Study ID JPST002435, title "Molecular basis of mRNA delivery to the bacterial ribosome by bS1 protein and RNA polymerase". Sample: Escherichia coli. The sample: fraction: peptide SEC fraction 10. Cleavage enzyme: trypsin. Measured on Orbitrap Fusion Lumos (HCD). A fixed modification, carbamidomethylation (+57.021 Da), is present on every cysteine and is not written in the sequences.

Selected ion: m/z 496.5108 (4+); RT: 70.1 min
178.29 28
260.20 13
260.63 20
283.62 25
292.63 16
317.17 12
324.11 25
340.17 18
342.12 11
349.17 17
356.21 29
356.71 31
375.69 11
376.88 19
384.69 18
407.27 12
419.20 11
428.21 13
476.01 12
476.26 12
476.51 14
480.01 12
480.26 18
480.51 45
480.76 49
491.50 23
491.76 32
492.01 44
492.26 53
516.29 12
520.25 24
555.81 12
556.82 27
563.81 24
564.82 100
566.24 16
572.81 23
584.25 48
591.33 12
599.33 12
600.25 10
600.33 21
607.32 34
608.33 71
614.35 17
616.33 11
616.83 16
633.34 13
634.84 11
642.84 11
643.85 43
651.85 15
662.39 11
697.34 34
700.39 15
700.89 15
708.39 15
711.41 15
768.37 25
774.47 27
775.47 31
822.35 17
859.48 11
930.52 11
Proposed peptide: M(ox)GHIELASPTAHIW(ox)FLK
How sure: 0.60
Alternatives: M(ox)GHIELASPTAH(ox)IWFLK (prob. 0.10)
The doubt is over which residue is modified.
Neutral mass: 1982.014 Da
Peak identities under the best match: 260.20 is y2 | 283.62 is b5-H2O++ | 292.63 is b5++ | 324.11 is b3-H2O | 340.17 is b6-H2O++ | 342.12 is b3 | 349.17 is b6++ | 375.69 is b7-H2O++ | 376.88 is y9+++ | 384.69 is b7++ | 407.27 is y3 | 419.20 is b8-H2O++ | 428.21 is b8++ | 480.51 is precursor-CH4SO++++ | 480.76 is precursor-CH4SO++++ isotope | 492.01 is precursor-H2O++++ | 492.26 is precursor-NH3++++ | 516.29 is y8++ | 520.25 is b5-CH4SO | 555.81 is y9-H2O++ | 564.82 is y9++ | 566.24 is b5-H2O | 584.25 is b5 | 591.33 is y4-H2O | 599.33 is y10-H2O++ | 608.33 is y10++ | 633.34 is b6-CH4SO | 634.84 is y11-H2O++ | 643.85 is y11++ | 697.34 is b6 | 700.39 is y12++ | 700.89 is y12++ isotope | 768.37 is b7 | 859.48 is y6 | 930.52 is y7